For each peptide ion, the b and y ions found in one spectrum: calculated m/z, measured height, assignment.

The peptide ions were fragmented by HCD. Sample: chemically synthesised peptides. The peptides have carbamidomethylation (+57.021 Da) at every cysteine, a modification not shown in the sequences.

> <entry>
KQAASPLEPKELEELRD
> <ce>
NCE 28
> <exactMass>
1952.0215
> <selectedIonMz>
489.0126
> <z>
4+
134.045;4 (y1)
202.119;1 (y3²⁺)
243.637;3 (b5²⁺)
257.161;1 (b2)
290.146;4 (y2)
292.164;13 (b6²⁺)
328.198;2 (b3)
348.706;2 (b7²⁺)
376.868;8 (y9³⁺)
399.235;13 (b4)
403.230;13 (y3)
413.227;3 (b8²⁺)
486.267;55 (b5)
489.928;35 (y12³⁺)
516.272;8 (y8²⁺)
518.939;1 (y13³⁺)
532.273;20 (y4)
564.798;100 (y9²⁺)
566.297;2 (y15³⁺)
583.320;5 (b6)
590.322;6 (b11²⁺)
629.320;16 (y10²⁺)
646.864;5 (b12²⁺)
661.315;8 (y5)
685.862;18 (y11²⁺)
696.404;22 (b7)
711.385;2 (b13²⁺)
734.388;14 (y12²⁺)
774.399;6 (y6)
777.904;1 (y13²⁺)
825.446;5 (b8)
903.442;10 (y7)
1031.537;1 (y8)
1128.589;2 (y9)
$$$$

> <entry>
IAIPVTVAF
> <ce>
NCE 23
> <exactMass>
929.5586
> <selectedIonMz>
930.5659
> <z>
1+
185.128;1 (b2)
237.123;1 (y2)
298.213;2 (b3)
336.192;1 (y3)
395.265;2 (b4)
437.239;3 (y4)
494.334;12 (b5)
595.381;13 (b6)
633.361;100 (y6)
694.450;49 (b7)
746.445;10 (y7)
765.487;30 (b8)
817.482;1 (y8)
$$$$

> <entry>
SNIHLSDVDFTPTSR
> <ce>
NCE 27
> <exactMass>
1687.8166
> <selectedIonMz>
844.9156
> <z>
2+
175.119;4 (y1)
202.082;20 (b2)
315.166;3 (b3)
452.225;56 (b4)
460.251;22 (y4)
561.299;8 (y5)
565.309;41 (b5)
652.341;9 (b6)
687.836;79 (y12²⁺)
708.367;21 (y6)
744.378;17 (y13²⁺)
767.368;10 (b7)
801.400;3 (y14²⁺)
823.394;21 (y7)
866.437;11 (b8)
922.463;19 (y8)
981.464;12 (b9)
1037.490;19 (y9)
1124.522;100 (y10)
1128.532;5 (b10)
1229.580;11 (b11)
1237.606;73 (y11)
1374.665;24 (y12)
$$$$

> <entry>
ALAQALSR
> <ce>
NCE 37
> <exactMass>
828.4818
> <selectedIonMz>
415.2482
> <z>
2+
175.119;32 (y1)
185.128;67 (b2)
256.166;6 (b3)
262.151;20 (y2)
287.669;1 (y5²⁺)
375.235;23 (y3)
384.224;5 (b4)
446.272;70 (y4)
455.261;1 (b5)
574.331;37 (y5)
645.368;100 (y6)
758.452;3 (y7)
$$$$

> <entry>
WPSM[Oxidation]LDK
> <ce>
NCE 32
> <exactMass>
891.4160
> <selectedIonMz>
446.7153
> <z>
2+
147.113;34 (y1)
262.140;20 (y2)
353.676;25 (y6²⁺)
375.224;14 (y3)
522.259;20 (y4)
609.291;25 (y5)
706.344;100 (y6)
746.318;2 (b6)
$$$$

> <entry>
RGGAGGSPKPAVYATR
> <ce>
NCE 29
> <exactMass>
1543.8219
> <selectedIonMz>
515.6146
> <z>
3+
175.119;3 (y1)
272.135;3 (b7²⁺)
276.167;1 (y2)
320.662;2 (b8²⁺)
342.188;1 (b4)
347.204;3 (y3)
384.709;3 (b9²⁺)
389.216;55 (y7²⁺)
399.210;1 (b5)
433.236;7 (b10²⁺)
453.264;1 (y8²⁺)
456.231;8 (b6)
468.754;5 (b11²⁺)
501.790;4 (y9²⁺)
510.267;24 (y4)
518.288;4 (b12²⁺)
543.263;85 (b7)
599.820;2 (b13²⁺)
609.336;16 (y5)
635.339;1 (b14²⁺)
680.373;15 (y6)
685.862;1 (b15²⁺)
694.868;1 (y15²⁺)
768.411;35 (b9)
777.425;100 (y7)
905.520;3 (y8)
1002.573;1 (y9)
$$$$

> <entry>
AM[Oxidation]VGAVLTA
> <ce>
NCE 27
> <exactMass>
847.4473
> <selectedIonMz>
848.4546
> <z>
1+
191.103;3 (y2)
219.080;15 (b2)
318.148;15 (b3)
375.170;20 (b4)
403.255;4 (y4)
446.207;73 (b5)
545.275;100 (b6)
630.382;28 (y7)
658.359;59 (b7)
759.407;28 (b8)
$$$$

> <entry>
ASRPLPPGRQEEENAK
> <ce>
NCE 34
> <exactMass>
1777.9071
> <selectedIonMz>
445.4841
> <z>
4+
147.113;14 (y1)
158.092;2 (b3²⁺)
159.076;2 (b2)
218.150;9 (y2)
263.161;2 (b5²⁺)
311.687;2 (b6²⁺)
315.178;17 (b3)
332.193;4 (y3)
386.523;2 (y10³⁺)
412.230;6 (b4)
418.874;4 (y11³⁺)
461.235;3 (y4)
502.244;1 (y8²⁺)
525.314;82 (b5)
530.755;7 (y9²⁺)
569.964;2 (y15³⁺)
579.281;100 (y10²⁺)
590.278;2 (y5)
595.325;1 (b11²⁺)
627.807;14 (y11²⁺)
719.321;1 (y6)
1157.555;1 (y10)
$$$$

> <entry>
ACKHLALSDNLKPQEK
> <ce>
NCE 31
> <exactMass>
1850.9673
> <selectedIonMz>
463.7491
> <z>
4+
147.113;30 (y1)
232.075;14 (b2)
249.118;6 (b4²⁺)
251.137;8 (y4²⁺)
276.155;9 (y2)
305.660;17 (b5²⁺)
341.179;12 (b6²⁺)
360.170;3 (b3)
397.721;7 (b7²⁺)
404.214;4 (y3)
428.748;12 (y7²⁺)
441.237;9 (b8²⁺)
452.589;4 (y12³⁺)
483.594;3 (b13³⁺)
486.261;7 (y8²⁺)
497.229;14 (b4)
498.275;11 (y13³⁺)
498.750;19 (b9²⁺)
501.267;100 (y4)
526.280;3 (b14³⁺)
529.777;31 (y9²⁺)
540.974;14 (y14³⁺)
555.772;29 (b10²⁺)
569.294;6 (b15³⁺)
586.320;36 (y10²⁺)
594.317;32 (y15³⁺)
610.313;10 (b5)
612.314;8 (b11²⁺)
621.838;33 (y11²⁺)
629.362;17 (y5)
678.380;11 (y12²⁺)
681.350;11 (b6)
742.446;4 (y6)
746.910;7 (y13²⁺)
794.434;3 (b7)
856.489;3 (y7)
1058.548;5 (y9)
1110.536;6 (b10)
$$$$

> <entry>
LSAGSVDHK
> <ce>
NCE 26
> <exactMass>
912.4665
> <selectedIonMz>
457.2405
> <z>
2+
147.113;6 (y1)
201.123;47 (b2)
284.172;30 (y2)
321.664;6 (y6²⁺)
357.182;34 (y7²⁺)
399.199;9 (y3)
400.698;43 (y8²⁺)
498.267;6 (y4)
585.299;9 (y5)
630.309;4 (b7)
642.321;53 (y6)
713.358;100 (y7)
767.368;2 (b8)
800.390;89 (y8)
$$$$

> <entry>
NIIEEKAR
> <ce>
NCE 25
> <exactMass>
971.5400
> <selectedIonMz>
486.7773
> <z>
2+
175.119;3 (y1)
228.134;47 (b2)
246.156;4 (y2)
316.672;1 (y5²⁺)
341.218;10 (b3)
364.203;1 (b6²⁺)
373.214;39 (y6²⁺)
374.251;5 (y3)
429.756;13 (y7²⁺)
470.261;3 (b4)
503.294;11 (y4)
599.304;1 (b5)
632.336;42 (y5)
727.398;1 (b6)
745.420;100 (y6)
798.436;1 (b7)
858.504;1 (y7)
$$$$